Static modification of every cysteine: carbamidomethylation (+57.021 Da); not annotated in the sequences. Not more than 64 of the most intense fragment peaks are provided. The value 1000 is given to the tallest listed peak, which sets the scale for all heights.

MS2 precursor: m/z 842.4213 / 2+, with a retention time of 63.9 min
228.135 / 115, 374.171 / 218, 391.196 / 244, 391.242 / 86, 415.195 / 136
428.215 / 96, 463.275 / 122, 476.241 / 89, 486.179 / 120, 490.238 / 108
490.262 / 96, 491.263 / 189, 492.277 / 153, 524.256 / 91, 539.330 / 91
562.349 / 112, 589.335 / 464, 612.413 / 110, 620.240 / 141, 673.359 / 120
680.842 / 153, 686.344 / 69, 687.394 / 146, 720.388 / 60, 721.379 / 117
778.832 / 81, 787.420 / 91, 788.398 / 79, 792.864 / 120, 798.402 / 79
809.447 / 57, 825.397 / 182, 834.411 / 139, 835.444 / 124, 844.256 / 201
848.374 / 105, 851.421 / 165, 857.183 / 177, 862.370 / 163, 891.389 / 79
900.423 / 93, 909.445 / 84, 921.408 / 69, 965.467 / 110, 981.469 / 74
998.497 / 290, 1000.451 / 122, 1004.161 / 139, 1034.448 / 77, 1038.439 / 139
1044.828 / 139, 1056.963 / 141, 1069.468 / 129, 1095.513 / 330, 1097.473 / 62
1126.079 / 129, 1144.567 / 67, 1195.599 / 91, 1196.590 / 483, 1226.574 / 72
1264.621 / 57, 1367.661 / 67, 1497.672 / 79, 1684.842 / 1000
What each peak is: 391.242 y3, 835.444 y8, 1095.513 y10, 228.135 b2, 391.196 b3, 490.262 b4, 589.335 b5, 720.388 b6, 374.171 b3-NH3
First choice: LNYVVMETGNTAMIK - high
Error: -5.4 ppm | Intensity explained: 19% | Bonds covered: 7 of 14 | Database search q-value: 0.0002 | From protein: Amino acid/amide ABC transporter substrate-binding protein, HAAT family (SAMN05444388_105126, A0A1M5NUA1) | Protein positions: 544-558 | Taxon: Flavobacterium johnsoniae | Neutral mass: 1682.828 Da | Residues whose order the peaks leave open: L1-N2, T8-A12, M13-K15

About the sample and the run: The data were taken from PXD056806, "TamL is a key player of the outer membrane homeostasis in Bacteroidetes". The sample was sourced from Flavobacterium johnsoniae. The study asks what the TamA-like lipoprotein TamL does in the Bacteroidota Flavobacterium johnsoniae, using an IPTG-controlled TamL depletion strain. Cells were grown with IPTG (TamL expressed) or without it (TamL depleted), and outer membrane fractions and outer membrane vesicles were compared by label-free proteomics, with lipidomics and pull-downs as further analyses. Experimental condition: medium: CYE medium. Digest: trypsin. Spectra were acquired on timsTOF Pro.